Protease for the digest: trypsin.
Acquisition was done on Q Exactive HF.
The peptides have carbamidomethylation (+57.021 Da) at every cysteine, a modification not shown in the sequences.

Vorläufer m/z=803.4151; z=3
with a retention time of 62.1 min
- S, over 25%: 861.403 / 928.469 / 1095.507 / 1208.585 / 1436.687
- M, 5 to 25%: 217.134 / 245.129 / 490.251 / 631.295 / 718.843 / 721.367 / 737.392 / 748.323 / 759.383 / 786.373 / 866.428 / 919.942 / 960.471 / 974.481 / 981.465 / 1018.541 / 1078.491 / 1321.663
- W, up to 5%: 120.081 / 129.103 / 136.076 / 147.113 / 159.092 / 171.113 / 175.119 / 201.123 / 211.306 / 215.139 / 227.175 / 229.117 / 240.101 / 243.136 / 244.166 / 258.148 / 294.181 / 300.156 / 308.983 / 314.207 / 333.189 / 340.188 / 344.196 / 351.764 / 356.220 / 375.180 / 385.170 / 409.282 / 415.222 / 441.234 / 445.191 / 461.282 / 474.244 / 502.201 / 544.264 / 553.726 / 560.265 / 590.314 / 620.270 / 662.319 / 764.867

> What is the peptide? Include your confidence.
- LLPFVTDSVDLINDEFEKGTR - 0.99

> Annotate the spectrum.
y1 175.119 | y3 333.189 | y4 461.282 | y5 590.314 | y6 737.392 | y7 866.428 | y8 981.465 | y9 1095.507 | y10 1208.585 | y11 1321.663 | y12 1436.687 | y12++ 718.843 | y16++ 919.942 | b2 227.175 | y9-NH3 1078.491 | y13-H2O++ 759.383 | y17-H2O++ 960.471 | internal-VT 201.123 | internal-PF-CO 217.134 | internal-DL 229.117 | internal-PF 245.129 | internal-PFV 344.196 | imm F 120.081

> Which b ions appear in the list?
b2.

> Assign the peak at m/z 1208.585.
You are looking at y10 at m/z 1208.585, which corresponds to the last 10 residues (INDEFEKGTR), charge 1+.